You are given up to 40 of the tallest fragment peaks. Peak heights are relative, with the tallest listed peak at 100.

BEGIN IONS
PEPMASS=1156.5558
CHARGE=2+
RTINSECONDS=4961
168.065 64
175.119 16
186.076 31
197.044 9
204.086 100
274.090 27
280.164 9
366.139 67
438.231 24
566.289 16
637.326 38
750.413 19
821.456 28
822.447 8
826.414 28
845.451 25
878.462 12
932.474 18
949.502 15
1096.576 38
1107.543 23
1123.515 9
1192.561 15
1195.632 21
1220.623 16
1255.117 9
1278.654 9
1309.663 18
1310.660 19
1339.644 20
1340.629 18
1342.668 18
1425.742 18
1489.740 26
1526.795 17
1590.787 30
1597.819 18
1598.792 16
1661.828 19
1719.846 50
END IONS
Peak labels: {"y3": 438.231, "y4": 566.289, "y5": 637.326, "y6": 750.413, "y7": 821.456, "y8-17": 932.474, "y8": 949.502, "y9": 1096.576, "y10": 1195.632, "y11": 1342.668, "y12-64": 1425.742, "y12": 1489.740, "y13-64": 1526.795, "y13": 1590.787, "y14-64": 1597.819, "y14": 1661.828}
Assignment: GGYGSTQATFM(ox)VFQALAQYQK, probability 99%
Modified residues: oxidation on M11; Mass error: +1.2 ppm; Matched intensity: 37%; Backbone bonds with an ion: 12 of 20; Order not shown by the fragments: G1-Q7, Y19-K21

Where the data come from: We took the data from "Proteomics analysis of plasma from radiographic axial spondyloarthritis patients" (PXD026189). This sample is of Homo sapiens origin. Experimental condition: material: depleted plasma; time: baseline; treatment: none (pre-treatment); clinical group: axial spondyloarthritis, responder. The digesting enzyme was trypsin. For these measurements the instrument was Q Exactive HF.